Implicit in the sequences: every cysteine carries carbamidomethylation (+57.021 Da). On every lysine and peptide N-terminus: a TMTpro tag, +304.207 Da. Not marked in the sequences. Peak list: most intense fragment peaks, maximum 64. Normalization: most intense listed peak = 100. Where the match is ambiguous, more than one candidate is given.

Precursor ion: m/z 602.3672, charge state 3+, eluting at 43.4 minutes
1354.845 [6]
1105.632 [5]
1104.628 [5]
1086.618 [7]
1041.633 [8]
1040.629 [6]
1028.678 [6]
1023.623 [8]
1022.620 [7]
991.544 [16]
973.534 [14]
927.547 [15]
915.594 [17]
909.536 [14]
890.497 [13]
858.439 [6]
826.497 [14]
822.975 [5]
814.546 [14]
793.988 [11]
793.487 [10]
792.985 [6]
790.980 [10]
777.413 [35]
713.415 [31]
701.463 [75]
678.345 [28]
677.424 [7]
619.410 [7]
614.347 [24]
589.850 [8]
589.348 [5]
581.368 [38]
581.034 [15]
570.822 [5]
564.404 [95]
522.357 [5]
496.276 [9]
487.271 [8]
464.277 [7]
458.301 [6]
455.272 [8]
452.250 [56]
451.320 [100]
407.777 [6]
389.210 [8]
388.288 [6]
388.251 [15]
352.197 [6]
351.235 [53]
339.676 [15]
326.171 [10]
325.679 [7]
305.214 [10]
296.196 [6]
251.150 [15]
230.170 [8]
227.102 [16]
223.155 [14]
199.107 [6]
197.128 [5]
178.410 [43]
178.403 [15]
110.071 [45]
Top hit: M[Oxidation]PEVITIHLK
Est. probability: 0.99
Elemental formula: C70[13C]14H143N15[15N]4O21S; Calculated mass: 1804.0778 Da; Precursor mass error: +1.1 ppm; Bonds covered: 8 of 9; From protein: Ubiquitin carboxyl-terminal hydrolase 1 (USP1, O94782); Position in protein: 524-533; Protein's organism: Homo sapiens; Residues the ladder does not order: P2-E3
Fragment matches: 451.320: y1; 564.404: y2; 701.463: y3; 452.250: b1; 351.235: y3^2; 110.071: Imm-H; 777.413: b4; 713.415: b4-64; 678.345: b3; 614.347: b3-64; 915.594: y5; 227.102: int. PE; 991.544: b6; 251.150: int. IH; 927.547: b6-64; 581.034: p-64^3; 826.497: b5-64; 973.534: b6-18; 814.546: y4; 223.155: int. IH-28; 890.497: b5; 326.171: int. PEV; 305.214: cleaved tag; 1041.633: b7-64 13C; 1086.618: b7-18; 677.424: y9^2; 1040.629: b7-64; 458.301: y5^2; 352.197: int. TIH; 407.777: y4^2; 1028.678: y6; 199.107: int. PE-28; 1105.632: b7 13C; 1104.628: b7

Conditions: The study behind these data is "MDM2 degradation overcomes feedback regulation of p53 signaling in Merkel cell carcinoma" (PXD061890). The sample derives from Homo sapiens. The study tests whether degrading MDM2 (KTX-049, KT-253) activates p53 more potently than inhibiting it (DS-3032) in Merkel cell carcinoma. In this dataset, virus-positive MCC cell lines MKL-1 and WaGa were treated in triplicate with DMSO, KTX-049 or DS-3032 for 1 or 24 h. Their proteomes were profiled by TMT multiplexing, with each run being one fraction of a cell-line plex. Protease used: trypsin. The fragmentation method was HCD, and the measurements were made on Orbitrap Fusion Lumos.